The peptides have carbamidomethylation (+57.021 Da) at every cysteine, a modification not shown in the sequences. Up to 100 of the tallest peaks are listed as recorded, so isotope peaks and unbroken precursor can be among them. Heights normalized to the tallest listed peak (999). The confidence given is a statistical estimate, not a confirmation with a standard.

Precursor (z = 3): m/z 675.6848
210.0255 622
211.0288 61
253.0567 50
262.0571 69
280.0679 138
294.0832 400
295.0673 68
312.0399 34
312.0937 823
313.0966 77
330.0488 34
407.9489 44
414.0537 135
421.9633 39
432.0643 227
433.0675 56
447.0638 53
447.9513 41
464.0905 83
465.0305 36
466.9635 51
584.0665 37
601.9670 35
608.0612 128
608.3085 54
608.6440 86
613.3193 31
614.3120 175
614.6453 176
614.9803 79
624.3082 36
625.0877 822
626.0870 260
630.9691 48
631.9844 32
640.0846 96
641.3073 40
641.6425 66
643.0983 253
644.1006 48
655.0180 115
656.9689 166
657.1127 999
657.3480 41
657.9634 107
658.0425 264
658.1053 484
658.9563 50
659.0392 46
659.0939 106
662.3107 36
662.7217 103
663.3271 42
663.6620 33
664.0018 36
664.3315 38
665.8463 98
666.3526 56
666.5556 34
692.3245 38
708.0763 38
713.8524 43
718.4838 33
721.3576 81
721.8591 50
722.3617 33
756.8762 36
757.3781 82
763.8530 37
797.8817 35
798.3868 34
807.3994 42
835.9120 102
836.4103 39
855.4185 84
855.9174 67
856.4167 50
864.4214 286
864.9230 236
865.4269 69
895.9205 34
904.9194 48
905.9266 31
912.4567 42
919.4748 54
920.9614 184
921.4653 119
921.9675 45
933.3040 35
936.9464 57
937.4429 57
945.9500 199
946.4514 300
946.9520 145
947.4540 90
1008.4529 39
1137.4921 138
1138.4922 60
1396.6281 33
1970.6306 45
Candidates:
1) LAIGGTAVGTGINAHPEFGDK: 85%
2) anything else: 15%
Modifications: none | Intensity explained: 17% | Backbone bonds with an ion: 7 of 20 | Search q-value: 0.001 | Measured neutral mass: 2024.033 Da | Specificity: one end was not made by the enzyme
Ions assigned: y6 (692.32); y14++ (721.36); y15++ +A (756.88); y16++ +T (807.40); y17++ +G (835.91); y18++ +G (864.42); y19++ +I (920.96); y19+++ (614.31); y18-H2O++ (855.42); y19-NH3++ (912.46); y19+++ iso1 (614.65); y19+++ iso2 (614.98); y14++ iso1 (721.86); y14++ iso2 (722.36); y17++ iso1 (836.41); y18-H2O++ iso1 (855.92); y18-H2O++ iso2 (856.42); y18++ iso1 (864.92); y18++ iso2 (865.43); y19++ iso1 (921.47); y19++ iso2 (921.97)

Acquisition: Source species: Staphylococcus aureus. Activity-based protein profiling was used to find active retaining glycosidases in methicillin-resistant Staphylococcus aureus as possible drug targets. Live USA300 JE2 cells were labelled with a cocktail of three biotinylated glycosidase probes or with DMSO vehicle, in three biological replicates, and the probe-bound proteins were enriched on streptavidin and identified by LC-MS/MS. Candidate enzymes were then tested by CRISPRi silencing for growth, biofilm formation and virulence. Sample conditions: strain: USA300 JE2; material: cells; medium: tryptic soy agar with 100 mM MgCl2; time: 24 h growth; extract: streptavidin enrichment of probe-labelled proteins. Digestion enzyme: trypsin. Spectra from LTQ Orbitrap, fragmentation method CID.